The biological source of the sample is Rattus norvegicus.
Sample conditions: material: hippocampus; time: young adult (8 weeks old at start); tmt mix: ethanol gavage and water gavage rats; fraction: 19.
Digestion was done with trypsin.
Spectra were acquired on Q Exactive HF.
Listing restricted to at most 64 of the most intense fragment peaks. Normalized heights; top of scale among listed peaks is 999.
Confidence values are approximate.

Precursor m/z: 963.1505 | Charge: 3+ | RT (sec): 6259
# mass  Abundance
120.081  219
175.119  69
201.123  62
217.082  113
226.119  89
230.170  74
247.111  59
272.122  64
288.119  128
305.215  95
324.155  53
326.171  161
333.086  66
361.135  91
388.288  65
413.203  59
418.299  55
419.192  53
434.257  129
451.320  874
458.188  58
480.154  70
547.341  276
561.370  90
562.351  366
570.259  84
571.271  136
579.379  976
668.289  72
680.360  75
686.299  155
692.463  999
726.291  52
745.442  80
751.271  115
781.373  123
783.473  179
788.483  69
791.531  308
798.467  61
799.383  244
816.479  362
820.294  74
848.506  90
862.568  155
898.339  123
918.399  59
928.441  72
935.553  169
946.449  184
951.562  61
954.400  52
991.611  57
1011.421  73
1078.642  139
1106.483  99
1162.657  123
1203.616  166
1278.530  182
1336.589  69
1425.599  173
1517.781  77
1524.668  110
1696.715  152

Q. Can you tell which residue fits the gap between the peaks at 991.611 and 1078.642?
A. The spacing of 87.031 matches serine (S), whose residue mass is 87.032.

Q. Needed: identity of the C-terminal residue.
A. The residue is lysine (K).

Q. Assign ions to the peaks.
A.
imm(F)	120.081
IS internal	201.123
SE internal	217.082
VGD internal	272.122
SEA internal	288.119
intact tag	305.215
PID internal	326.171
C[Carbamidomethyl]GD internal	333.086
b4	361.135
DSPI internal	413.203
GDFV internal	419.192
y1	451.320
b5	458.188
FC[Carbamidomethyl]GD internal	480.154
y2-H2O	561.370
y2-NH3	562.351
b6	571.271
y2	579.379
b7-H2O	668.289
b7	686.299
y3	692.463
b8-H2O	781.373
y4	791.531
b8	799.383
y5	862.568
b9-H2O	928.441
b9	946.449
y6	991.611
y7	1078.642
b10	1106.483
b12	1278.530
b13	1425.599
b14	1524.668
b16	1696.715

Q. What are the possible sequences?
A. ASDSPIDLFC[Carbamidomethyl]GDFVGDISEAVIQK[TMTpro] - 99%